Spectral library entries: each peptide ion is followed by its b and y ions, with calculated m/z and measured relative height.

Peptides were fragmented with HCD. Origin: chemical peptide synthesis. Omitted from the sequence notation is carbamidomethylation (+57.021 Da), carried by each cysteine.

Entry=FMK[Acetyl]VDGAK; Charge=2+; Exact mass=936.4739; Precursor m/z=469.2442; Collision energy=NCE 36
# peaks
	147.1128/0.350 = y1
	218.1499/0.090 = y2
	275.1714/0.830 = y3
	279.1162/0.050 = b2
	330.1898/0.040 = y6²⁺
	390.1983/0.680 = y4
	395.7100/0.080 = y7²⁺
	449.2217/0.160 = b3
	489.2667/0.660 = y5
	659.3723/1.000 = y6
	790.4128/0.440 = y7

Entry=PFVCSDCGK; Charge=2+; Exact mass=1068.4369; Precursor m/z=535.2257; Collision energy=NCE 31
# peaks
	147.1128/0.050 = y1
	204.1343/0.050 = y2
	245.1284/0.670 = b2
	344.1969/0.130 = b3
	363.6309/0.010 = y6²⁺
	364.1649/0.290 = y3
	413.1651/0.010 = y7²⁺
	479.1919/0.080 = y4
	486.6993/0.020 = y8²⁺
	504.2275/0.030 = b4
	566.2239/0.210 = y5
	706.2865/0.050 = b6
	726.2545/0.700 = y6
	825.3229/1.000 = y7
	972.3914/0.550 = y8

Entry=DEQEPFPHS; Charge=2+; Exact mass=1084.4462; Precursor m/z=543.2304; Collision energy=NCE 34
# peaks
	106.0499/0.120 = y1
	243.1088/0.200 = y2
	245.0768/0.370 = b2
	292.6450/0.120 = y5²⁺
	340.1616/1.000 = y3
	373.1354/0.190 = b3
	487.2299/0.100 = y4
	502.1780/0.060 = b4
	584.2827/0.460 = y5
	713.3253/0.040 = y6
	841.3839/0.040 = y7
	980.4108/0.010 = b8